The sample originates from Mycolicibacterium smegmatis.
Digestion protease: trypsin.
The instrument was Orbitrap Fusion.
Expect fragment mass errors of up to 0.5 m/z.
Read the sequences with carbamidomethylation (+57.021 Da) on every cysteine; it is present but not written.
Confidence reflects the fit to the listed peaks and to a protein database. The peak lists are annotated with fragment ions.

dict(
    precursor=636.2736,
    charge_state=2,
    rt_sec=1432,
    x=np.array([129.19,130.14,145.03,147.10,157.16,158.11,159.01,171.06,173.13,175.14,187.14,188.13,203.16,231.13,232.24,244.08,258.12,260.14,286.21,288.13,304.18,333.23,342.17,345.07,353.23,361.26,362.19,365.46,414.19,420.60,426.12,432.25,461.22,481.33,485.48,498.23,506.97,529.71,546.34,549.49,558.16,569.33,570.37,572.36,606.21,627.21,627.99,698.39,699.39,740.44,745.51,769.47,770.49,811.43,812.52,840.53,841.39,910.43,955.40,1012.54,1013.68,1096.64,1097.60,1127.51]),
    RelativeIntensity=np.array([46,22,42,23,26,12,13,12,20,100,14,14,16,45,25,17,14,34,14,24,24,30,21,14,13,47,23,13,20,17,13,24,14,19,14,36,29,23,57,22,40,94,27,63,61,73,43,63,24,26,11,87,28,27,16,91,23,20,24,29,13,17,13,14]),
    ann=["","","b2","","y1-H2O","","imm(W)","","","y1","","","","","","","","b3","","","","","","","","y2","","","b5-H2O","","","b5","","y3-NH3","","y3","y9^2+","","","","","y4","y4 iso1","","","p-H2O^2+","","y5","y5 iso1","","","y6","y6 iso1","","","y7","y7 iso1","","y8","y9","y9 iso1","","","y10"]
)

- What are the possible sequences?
  1. SGDGDAAEAHWR (0.99)

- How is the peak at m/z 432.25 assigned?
  The ion b5 accounts for m/z 432.25: the first 5 residues (SGDGD), charge 1+.